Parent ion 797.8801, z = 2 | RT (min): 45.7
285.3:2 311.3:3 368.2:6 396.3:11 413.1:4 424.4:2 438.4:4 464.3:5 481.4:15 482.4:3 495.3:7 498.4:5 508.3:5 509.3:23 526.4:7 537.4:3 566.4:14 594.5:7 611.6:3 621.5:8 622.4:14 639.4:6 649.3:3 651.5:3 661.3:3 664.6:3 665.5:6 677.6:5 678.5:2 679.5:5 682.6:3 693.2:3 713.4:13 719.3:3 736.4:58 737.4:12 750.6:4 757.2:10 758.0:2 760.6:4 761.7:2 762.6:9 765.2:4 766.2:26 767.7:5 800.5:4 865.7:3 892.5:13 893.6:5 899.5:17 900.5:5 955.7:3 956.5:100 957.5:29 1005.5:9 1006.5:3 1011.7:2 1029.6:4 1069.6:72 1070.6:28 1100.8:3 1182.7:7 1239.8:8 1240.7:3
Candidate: IGANGILGVSM[Oxidation]AC[Carbamidomethyl]C[Carbamidomethyl]R [0.99]
Modifications: oxidation on M11, carbamidomethylation on C13 and carbamidomethylation on C14
Monoisotopic mass: 1593.7426 Da
Precursor error: +1.9 ppm
Bonds covered: 9 of 14
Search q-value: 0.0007
Stretches of unproven order: I1-N4, C13-R15
Identified fragments: [(396.3, "b5-NH3"), (495.3, "y3"), (498.4, "a6"), (508.3, "b6-H2O"), (509.3, "b6-NH3"), (526.4, "b6"), (566.4, "y4"), (621.5, "b7-H2O"), (622.4, "b7-NH3"), (639.4, "b7"), (679.5, "b8-NH3"), (713.4, "y5"), (800.5, "y6"), (865.7, "b10-NH3"), (899.5, "y7"), (900.5, "y7+i"), (956.5, "y8"), (957.5, "y8+i"), (1011.7, "b11-H2O"), (1029.6, "b11"), (1069.6, "y9"), (1070.6, "y9+i"), (1100.8, "b12"), (1182.7, "y10"), (1239.8, "y11"), (1240.7, "y11+i")]

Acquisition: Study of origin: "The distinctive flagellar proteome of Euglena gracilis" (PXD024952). The sample was taken from Euglena gracilis. Recorded for this sample: strain: Z1; medium: Hutner's medium; material: flagellar fraction. Protease used: trypsin. Data were collected with CID fragmentation on LTQ Orbitrap Velos. Fragment masses are of low resolution, good to about 0.5 m/z.